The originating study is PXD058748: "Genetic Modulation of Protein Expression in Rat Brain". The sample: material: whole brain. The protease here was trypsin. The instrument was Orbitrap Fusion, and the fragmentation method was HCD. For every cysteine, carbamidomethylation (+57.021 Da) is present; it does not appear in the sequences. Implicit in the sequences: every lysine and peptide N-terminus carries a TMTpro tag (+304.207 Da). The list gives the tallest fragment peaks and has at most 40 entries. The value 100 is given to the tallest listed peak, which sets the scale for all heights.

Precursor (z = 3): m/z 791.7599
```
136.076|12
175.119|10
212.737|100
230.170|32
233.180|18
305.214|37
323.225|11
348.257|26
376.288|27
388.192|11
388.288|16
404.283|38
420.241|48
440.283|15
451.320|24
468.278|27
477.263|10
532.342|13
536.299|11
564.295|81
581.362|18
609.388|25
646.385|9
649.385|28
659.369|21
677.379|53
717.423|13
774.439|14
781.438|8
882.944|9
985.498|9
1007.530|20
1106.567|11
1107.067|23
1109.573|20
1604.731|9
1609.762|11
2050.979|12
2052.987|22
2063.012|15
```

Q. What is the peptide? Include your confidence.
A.
#1 VQNAGYSVSRPEGDTGK (confidence 99%)

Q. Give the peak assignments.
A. 451.32: y1, 609.39: y3, 781.44: y5, 1007.53: y7, 985.50: y16++, 404.28: b1, 532.34: b2, 646.39: b3, 717.42: b4, 774.44: b5, 882.94: b14++, 376.29: a1, 136.08: immonium Y, 305.21: tag ion

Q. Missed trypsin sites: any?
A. Zero.

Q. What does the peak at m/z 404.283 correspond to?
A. The annotation at m/z 404.283 is b1, which stands for the first residue (V), charge 1+.